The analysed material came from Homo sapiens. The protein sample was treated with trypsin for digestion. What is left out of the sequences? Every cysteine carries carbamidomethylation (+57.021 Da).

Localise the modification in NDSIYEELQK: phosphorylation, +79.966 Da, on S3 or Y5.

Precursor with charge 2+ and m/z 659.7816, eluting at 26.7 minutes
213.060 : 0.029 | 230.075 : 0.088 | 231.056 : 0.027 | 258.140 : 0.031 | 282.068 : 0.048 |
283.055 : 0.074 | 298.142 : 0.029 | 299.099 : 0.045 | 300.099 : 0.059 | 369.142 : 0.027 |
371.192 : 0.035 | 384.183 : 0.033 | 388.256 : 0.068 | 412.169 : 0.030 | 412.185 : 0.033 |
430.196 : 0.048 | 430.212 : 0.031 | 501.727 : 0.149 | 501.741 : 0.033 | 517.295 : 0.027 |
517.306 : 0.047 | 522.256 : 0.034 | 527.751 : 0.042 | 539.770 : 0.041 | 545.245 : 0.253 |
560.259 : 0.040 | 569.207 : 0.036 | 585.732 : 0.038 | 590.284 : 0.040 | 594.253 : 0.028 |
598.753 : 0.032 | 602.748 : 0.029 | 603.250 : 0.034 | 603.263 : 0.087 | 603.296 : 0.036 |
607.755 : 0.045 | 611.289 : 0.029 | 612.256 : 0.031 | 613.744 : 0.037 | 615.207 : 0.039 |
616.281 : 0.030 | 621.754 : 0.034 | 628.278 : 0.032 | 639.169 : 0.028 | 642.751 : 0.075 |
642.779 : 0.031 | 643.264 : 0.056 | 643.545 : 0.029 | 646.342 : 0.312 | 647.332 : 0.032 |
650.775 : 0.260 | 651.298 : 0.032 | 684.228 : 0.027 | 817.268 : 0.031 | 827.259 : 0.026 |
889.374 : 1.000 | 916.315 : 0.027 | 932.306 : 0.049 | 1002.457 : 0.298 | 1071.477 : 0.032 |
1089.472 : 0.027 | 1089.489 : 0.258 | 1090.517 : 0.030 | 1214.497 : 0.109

y7^2 at 501.727, y6 at 889.374 and y7 at 1002.457: consistent with Y5, not with S3. The site is Y5, that is, NDSIY[Phospho]EELQK.

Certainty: 99%
Peaks accounted for: b2 230.075 | y2-NH3 258.140 | b3-H2O 299.099 | int ELQ 371.192 | y3 388.256 | b4-H2O 412.185 | b4 430.196 | y7^2 501.727 | y4 517.295 | y8^2 545.245 | y9-NH3^2 594.253 | int IY[Phospho]EE 615.207 | y5 646.342 | precursor-H2O^2 650.775 | y6 889.374 | y7 1002.457 | y8-H2O 1071.477 | y8 1089.489